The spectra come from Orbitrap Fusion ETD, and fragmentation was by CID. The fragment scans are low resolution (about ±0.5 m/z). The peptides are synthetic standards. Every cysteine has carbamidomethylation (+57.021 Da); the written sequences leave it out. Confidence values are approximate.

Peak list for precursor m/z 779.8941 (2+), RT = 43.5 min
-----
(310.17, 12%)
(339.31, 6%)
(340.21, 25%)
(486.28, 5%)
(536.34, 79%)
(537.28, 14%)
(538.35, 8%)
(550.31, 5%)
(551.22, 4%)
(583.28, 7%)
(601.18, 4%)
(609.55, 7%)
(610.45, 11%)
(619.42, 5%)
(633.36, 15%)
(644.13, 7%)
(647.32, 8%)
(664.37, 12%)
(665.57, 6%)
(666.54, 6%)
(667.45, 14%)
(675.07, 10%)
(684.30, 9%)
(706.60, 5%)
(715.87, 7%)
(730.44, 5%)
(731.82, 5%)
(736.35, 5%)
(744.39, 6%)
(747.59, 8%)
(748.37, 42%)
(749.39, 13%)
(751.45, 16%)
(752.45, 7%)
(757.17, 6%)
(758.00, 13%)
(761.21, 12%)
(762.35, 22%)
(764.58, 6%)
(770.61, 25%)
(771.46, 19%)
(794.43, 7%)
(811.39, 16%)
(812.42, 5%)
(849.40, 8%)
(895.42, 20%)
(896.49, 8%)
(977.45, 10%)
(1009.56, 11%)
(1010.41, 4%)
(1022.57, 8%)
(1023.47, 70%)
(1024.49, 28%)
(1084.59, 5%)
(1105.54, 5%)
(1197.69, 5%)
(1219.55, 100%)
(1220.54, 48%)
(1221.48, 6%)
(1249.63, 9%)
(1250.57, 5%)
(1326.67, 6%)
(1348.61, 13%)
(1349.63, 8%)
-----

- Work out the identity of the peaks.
  * 1219.55 = y10+
* 536.34 = y4+
* 1023.47 = b9+
* 1220.54 = y10+ isotope
* 748.37 = y6+
* 1024.49 = b9+ isotope
* 340.21 = b3+
* 895.42 = y7+
* 811.39 = b7+
* 633.36 = y5-H2O+
* 537.28 = y4+ isotope
* 749.39 = y6+ isotope
* 1348.61 = y11+
* 310.17 = y2+
* 664.37 = b6+
* 1009.56 = y8+
* 610.45 = y10++
* 675.07 = y11++
* 1249.63 = b11+
* 1349.63 = y11+ isotope
* 647.32 = b6-NH3+
* 896.49 = y7+ isotope
* 794.43 = b7-NH3+
* 1105.54 = y9-NH3+
* 730.44 = y6-H2O+
* 812.42 = b7+ isotope
* 1250.57 = b11+ isotope
* 550.31 = b5+
* 1010.41 = y8+ isotope

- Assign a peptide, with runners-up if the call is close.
  PLEPLNFPDPEYK
Match confidence: almost certain